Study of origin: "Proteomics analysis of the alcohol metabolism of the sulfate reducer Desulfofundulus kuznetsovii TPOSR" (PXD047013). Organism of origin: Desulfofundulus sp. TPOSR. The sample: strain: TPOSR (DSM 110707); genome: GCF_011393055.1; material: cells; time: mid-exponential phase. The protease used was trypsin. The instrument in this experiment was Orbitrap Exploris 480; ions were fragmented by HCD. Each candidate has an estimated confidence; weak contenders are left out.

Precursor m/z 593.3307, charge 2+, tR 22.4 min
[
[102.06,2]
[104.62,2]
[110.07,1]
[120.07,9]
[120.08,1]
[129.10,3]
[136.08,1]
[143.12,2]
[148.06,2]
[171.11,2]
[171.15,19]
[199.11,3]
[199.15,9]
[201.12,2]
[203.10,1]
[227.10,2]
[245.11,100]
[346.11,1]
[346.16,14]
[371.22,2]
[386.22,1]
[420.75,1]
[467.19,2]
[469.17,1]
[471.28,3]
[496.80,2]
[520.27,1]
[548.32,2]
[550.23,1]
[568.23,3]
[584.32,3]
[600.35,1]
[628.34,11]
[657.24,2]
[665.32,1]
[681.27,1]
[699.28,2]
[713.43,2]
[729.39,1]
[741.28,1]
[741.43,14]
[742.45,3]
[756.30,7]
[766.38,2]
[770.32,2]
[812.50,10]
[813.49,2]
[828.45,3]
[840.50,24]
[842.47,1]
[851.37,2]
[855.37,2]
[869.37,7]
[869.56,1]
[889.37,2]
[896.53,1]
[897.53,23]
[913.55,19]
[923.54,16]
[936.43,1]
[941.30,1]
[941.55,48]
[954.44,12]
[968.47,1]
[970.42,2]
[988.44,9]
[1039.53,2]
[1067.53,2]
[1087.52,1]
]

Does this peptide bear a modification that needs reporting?
The answer is no.

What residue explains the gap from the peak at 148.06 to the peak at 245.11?
The gap amounts to 97.05; the matching residue is proline (P) at residue mass 97.05.

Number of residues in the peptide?
10 amino acid residues.

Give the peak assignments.
y(1) at 148.06, y(2) at 245.11, y(3) at 346.16, b(3) at 386.22, b(5) at 628.34, b(6) at 741.43, b(6)(2+) at 371.22, b(7) at 840.50, b(7)(2+) at 420.75, b(8) at 941.55, b(8)(2+) at 471.28, y(2)-H2O at 227.10, b(8)-H2O at 923.54, a(5) at 600.35, a(6) at 713.43, a(7) at 812.50, a(8) at 913.55, prec-H2O(2+) at 584.32, int TP-CO at 171.11, int TP at 199.11, int VT at 201.12, Imm-E at 102.06

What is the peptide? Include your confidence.
TQRLEIVTPE
Estimated probability: 0.99

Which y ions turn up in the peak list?
y1, y2 and y3.

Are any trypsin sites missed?
missed=1; after R3.

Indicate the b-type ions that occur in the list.
b3, b5, b6, b7 and b8.

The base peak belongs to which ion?
It is y(2) at m/z 245.11: the last 2 residues (PE), charge 1+.